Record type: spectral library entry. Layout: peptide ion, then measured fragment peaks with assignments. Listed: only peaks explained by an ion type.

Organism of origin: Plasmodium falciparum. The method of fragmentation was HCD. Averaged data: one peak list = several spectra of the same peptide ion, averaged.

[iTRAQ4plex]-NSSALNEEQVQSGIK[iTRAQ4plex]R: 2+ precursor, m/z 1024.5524
1431.77:395 [y11] 1414.74:123 [y11-NH3] 1317.72:245 [y10] 1188.69:311 [y9] 1117.53:129 [b9]
1059.65:216 [y8] 1016.04:1000 [p-NH3²⁺] 989.46:252 [b8] 931.58:218 [y7] 860.43:204 [b7]
832.52:286 [y6] 731.38:364 [b6] 704.46:265 [y5] 617.42:160 [y4] 617.34:553 [b5]
589.34:130 [a5] 504.26:891 [b4] 486.24:405 [b4-H2O] 476.26:176 [a4] 447.31:150 [y2]
433.22:356 [b3] 415.21:228 [b3-H2O] 259.15:273 [b1] 175.12:409 [y1] 145.11:210 [cleaved tag]
Posterior probability: 0.99

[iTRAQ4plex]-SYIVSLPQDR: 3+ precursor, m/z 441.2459
715.38:119 [y6] 694.40:52 [b5] 676.38:207 [b5-H2O] 607.36:132 [b4] 515.26:1000 [y4]
508.29:597 [b3] 498.23:131 [y4-NH3] 480.30:268 [a3] 464.27:320 [y8²⁺] 418.21:245 [y3]
401.18:92 [y3-NH3] 395.21:726 [b2] 367.21:86 [a2] 341.15:88 [int PQD] 290.15:96 [y2]
258.13:274 [y4²⁺] 249.62:53 [y4-NH3²⁺] 232.14:242 [b1] 226.12:184 [int PQ] 198.12:61 [int PQ-CO]
175.12:838 [y1] 158.09:147 [y1-NH3] 145.11:421 [cleaved tag] 136.08:668 [Y immonium] 101.07:65 [Q immonium]
Posterior probability: 0.99

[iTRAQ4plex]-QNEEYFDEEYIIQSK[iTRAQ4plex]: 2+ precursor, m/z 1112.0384
1491.61:103 [b10] 1328.54:263 [b9] 1268.65:122 [y9] 1199.50:132 [b8] 1103.53:93 [p-NH3²⁺]
1070.45:363 [b7] 1053.44:94 [b7-NH3] 955.43:240 [b6] 927.44:72 [a6] 895.54:223 [y6]
808.36:520 [b5] 791.34:81 [b5-NH3] 780.37:162 [a5] 732.48:221 [y5] 645.30:1000 [b4]
628.27:89 [b4-NH3] 619.39:843 [y4] 617.30:173 [a4] 537.18:91 [int DEEY] 516.26:653 [b3]
506.31:604 [y3] 489.28:531 [y3-NH3] 488.30:226 [y3-H2O] 488.26:216 [a3] 442.27:197 [int IIQS]
422.16:70 [int EEY] 392.15:73 [int FDE] 387.21:258 [b2] 378.25:966 [y2] 374.12:115 [int DEE]
360.24:58 [y2-H2O] 293.11:70 [int EY] 291.22:773 [y1] 273.17:504 [b1] 259.09:66 [int EE]
245.17:151 [a1] 245.08:106 [int DE] 244.09:131 [int NE] 145.11:497 [cleaved tag] 136.08:350 [Y immonium]
102.06:54 [E immonium]
Posterior probability: 0.99

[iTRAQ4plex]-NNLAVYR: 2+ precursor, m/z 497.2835
735.42:881 [y6] 656.39:450 [b5] 622.39:114 [y5 M+1] 621.37:448 [y5] 557.32:1000 [b4]
508.29:794 [y4] 488.77:356 [p-NH3²⁺] 486.28:547 [b3] 458.29:368 [a3] 437.25:176 [y3]
373.20:258 [b2] 338.18:148 [y2] 321.16:108 [y2-NH3] 259.15:187 [b1] 175.12:235 [y1]
158.09:186 [y1-NH3] 145.11:419 [cleaved tag] 136.08:301 [Y immonium]
Posterior probability: 0.99

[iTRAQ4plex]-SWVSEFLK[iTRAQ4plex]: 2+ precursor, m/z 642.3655
1052.59:136 [y7] 880.43:68 [b6] 866.51:217 [y6] 852.44:23 [a6] 767.44:562 [y5]
749.43:33 [y5-H2O] 733.36:114 [b5] 715.35:62 [b5-H2O] 680.41:132 [y4] 662.40:48 [y4-H2O]
633.36:58 [p-H2O²⁺] 604.32:59 [b4] 586.31:78 [b4-H2O] 551.37:367 [y3] 517.29:227 [b3]
489.30:137 [a3] 418.22:337 [b2] 404.30:446 [y2] 400.21:58 [b2-H2O] 390.23:84 [a2]
373.19:36 [int WVS] 364.15:90 [int SEF] 316.15:27 [int VSE] 298.14:36 [int VSE-H2O] 291.22:1000 [y1]
232.14:414 [b1] 217.08:78 [int SE] 204.15:160 [a1] 159.09:82 [W immonium] 145.11:327 [cleaved tag]
Posterior probability: 0.99

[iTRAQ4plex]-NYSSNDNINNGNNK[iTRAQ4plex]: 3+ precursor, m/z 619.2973
939.39:1000 [b7] 922.37:188 [b7-NH3] 825.35:729 [b6] 808.32:64 [b6-NH3] 804.41:735 [y6]
787.38:486 [y6-NH3] 710.32:278 [b5] 690.37:368 [y5] 673.34:204 [y5-NH3] 596.28:185 [b4]
578.27:201 [b4-H2O] 576.32:575 [y4] 519.30:231 [y3] 509.25:298 [b3] 502.27:115 [y3-NH3]
491.24:177 [b3-H2O] 422.22:235 [b2] 405.26:385 [y2] 388.23:129 [y2-NH3] 387.25:46 [y2-H2O]
291.22:638 [y1] 259.15:253 [b1] 230.08:189 [int ND] 229.09:221 [int NN] 202.08:108 [int SN]
184.07:169 [int SN-H2O] 145.11:299 [cleaved tag] 136.08:287 [Y immonium]
Posterior probability: 0.99